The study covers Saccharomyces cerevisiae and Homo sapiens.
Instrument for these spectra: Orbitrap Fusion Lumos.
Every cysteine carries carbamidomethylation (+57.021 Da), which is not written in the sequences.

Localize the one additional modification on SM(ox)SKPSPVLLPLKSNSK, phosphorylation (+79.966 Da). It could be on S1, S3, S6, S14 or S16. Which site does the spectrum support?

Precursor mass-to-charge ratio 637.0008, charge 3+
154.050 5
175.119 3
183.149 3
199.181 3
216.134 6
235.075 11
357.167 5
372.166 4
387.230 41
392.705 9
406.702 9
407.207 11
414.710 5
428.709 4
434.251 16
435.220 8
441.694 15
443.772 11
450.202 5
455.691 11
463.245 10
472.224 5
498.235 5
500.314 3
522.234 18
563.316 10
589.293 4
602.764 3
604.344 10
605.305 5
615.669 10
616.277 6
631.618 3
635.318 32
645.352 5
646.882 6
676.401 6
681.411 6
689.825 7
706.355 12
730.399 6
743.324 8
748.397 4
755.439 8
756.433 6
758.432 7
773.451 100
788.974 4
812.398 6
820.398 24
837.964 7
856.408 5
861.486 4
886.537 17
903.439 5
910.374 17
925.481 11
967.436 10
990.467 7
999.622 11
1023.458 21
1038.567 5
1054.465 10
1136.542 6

b4 at 450.202 and y13²⁺ at 730.399 can be matched with the modification on S6, but not with it on S3. The fragment evidence, b2 at 235.075, y13²⁺ at 730.399 and y15²⁺ at 837.964, agrees with S6 but not with S1. The signal assigned to y7²⁺ at 387.230, y7 at 773.451 and b9 at 1023.458 is compatible with S6 and not with S14. Modified at S6: SM(ox)SKPS(ph)PVLLPLKSNSK.

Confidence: very strong
Peak labels:
435.22: y4
563.32: y5 +K
676.40: y6 +L
773.45: y7 +P
387.23: y7²⁺
886.54: y8 +L
443.77: y8²⁺
999.62: y9 +L
500.31: y9²⁺
730.40: y13²⁺
837.96: y15²⁺ +SK
235.08: b2 +SM(ox)
450.20: b4 +SK
910.37: b8
455.69: b8²⁺
1023.46: b9 +L
1136.54: b10 +L
216.13: y2-H2O
755.44: y7-H2O
756.43: y7-NH3
681.41: y13-H3PO4²⁺
788.97: y15-H3PO4²⁺
616.28: b6-H3PO4
357.17: b7-H3PO4²⁺
812.40: b8-H3PO4
406.70: b8-H3PO4²⁺
925.48: b9-H3PO4
463.25: b9-H3PO4²⁺
1038.57: b10-H3PO4
604.34: precursor-H3PO4³⁺
615.67: precursor-CH4SO³⁺